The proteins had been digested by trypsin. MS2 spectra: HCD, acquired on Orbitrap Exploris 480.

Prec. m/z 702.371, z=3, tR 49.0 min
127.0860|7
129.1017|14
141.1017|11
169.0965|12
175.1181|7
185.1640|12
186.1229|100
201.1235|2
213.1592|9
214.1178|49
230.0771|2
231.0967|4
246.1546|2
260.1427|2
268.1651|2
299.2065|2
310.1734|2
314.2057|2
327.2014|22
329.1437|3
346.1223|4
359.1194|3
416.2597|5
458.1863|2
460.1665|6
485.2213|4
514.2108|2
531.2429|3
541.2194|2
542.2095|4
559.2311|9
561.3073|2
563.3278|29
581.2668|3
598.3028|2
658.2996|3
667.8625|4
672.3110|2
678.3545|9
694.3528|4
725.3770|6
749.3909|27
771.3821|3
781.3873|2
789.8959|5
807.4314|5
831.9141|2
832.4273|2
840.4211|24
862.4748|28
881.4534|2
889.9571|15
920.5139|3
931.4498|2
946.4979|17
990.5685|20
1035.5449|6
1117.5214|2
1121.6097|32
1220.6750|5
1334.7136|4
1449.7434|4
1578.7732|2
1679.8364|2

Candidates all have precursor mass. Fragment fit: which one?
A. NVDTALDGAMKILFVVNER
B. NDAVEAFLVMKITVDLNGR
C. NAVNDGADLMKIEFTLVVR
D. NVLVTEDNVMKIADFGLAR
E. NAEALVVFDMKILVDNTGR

D
Ion matches (b and y): 4 for A, 2 for B, 1 for C, 23 for D and 1 for E.

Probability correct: 0.99
Explained peaks:
175.1181  y1
246.1546  y2
416.2597  y4
563.3278  y5
678.3545  y6
749.3909  y7
862.4748  y8
990.5685  y9
1121.6097  y10
561.3073  y10^2
1220.6750  y11
1334.7136  y12
667.8625  y12^2
1449.7434  y13
725.3770  y13^2
789.8959  y14^2
1679.8364  y15
840.4211  y15^2
889.9571  y16^2
946.4979  y17^2
214.1178  b2
327.2014  b3
771.3821  b7
781.3873  y14-NH3^2
831.9141  y15-NH3^2
310.1734  b3-NH3
186.1229  a2
299.2065  a3
185.1640  internal VL-CO
201.1235  internal VT
213.1592  internal VL
230.0771  internal DN
231.0967  internal TE
260.1427  internal MK
314.2057  internal LVT
329.1437  internal DNV
346.1223  internal TED
359.1194  internal EDN
458.1863  internal EDNV
460.1665  internal TEDN